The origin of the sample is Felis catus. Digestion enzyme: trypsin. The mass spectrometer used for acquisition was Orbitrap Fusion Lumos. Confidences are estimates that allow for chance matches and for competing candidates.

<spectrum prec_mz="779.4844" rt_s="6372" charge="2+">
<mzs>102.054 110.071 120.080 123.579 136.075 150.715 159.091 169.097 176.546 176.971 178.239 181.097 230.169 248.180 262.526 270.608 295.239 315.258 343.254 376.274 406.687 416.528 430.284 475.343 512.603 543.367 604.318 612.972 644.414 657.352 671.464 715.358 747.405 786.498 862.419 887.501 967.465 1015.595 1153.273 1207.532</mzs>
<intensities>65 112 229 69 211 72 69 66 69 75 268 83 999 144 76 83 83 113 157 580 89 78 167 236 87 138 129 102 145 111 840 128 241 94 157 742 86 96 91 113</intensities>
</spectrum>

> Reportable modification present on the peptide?
Reportable modification: yes; a TMT 6/10/11-plex tag on the N-terminus and a TMT 6/10/11-plex tag on K10.

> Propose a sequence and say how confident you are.
[TMT6plex]-LSLTQDPVVK[TMT6plex]
Certainty: firm, 99%
Could also be: none

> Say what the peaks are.
* 230.17 = tag ion
* 315.26 = a1
* 343.25 = b1
* 376.27 = y1
* 430.28 = b2
* 475.34 = y2
* 543.37 = b3
* 644.41 = b4
* 671.46 = y4
* 786.50 = y5
* 887.50 = b6
* 1015.60 = y7

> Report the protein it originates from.
Heat shock protein family A (Hsp70) member 4 like (HSPA4L, A0ABI7XGG8), residues 889 to 898.